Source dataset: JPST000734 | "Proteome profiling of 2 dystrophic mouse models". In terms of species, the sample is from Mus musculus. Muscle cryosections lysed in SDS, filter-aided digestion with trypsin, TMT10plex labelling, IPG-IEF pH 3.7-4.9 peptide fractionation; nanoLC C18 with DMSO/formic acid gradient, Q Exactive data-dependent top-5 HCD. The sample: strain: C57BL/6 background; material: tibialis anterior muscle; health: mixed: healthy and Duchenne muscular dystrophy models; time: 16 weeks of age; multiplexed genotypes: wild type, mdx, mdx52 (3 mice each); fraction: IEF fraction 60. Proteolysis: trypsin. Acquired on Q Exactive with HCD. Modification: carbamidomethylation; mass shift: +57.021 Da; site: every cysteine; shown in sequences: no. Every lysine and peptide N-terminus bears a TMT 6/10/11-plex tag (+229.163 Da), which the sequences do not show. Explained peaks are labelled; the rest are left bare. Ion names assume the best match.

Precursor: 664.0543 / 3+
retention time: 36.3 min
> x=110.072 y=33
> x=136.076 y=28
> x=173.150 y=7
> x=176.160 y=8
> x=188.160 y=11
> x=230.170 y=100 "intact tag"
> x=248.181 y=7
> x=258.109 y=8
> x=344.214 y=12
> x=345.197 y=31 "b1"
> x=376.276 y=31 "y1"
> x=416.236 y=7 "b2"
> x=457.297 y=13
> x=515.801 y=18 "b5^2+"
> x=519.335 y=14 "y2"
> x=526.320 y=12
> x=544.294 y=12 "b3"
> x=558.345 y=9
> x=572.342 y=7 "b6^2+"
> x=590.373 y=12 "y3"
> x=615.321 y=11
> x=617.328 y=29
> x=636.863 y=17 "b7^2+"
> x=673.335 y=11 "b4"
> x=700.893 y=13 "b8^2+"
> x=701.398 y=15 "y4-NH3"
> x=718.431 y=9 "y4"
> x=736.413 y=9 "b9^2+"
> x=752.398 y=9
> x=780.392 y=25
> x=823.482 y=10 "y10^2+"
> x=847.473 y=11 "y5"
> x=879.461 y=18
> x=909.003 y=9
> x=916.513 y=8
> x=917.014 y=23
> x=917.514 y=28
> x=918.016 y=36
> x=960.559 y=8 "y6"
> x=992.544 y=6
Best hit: DAQEKLEQAE[Methyl]K, probability 90%
Modified residues: methylation on E10 | Elemental formula: C78[13C]12H151N18[15N]3O28 | Theoretical neutral mass: 1989.1351 Da | Precursor error: +3.0 ppm | Bonds covered: 10 of 10 | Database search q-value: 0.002 | Source protein: Tropomyosin beta chain (Tpm2, P58774) | Residues: 66-76 | Species: Mus musculus | Stretches of unproven order: none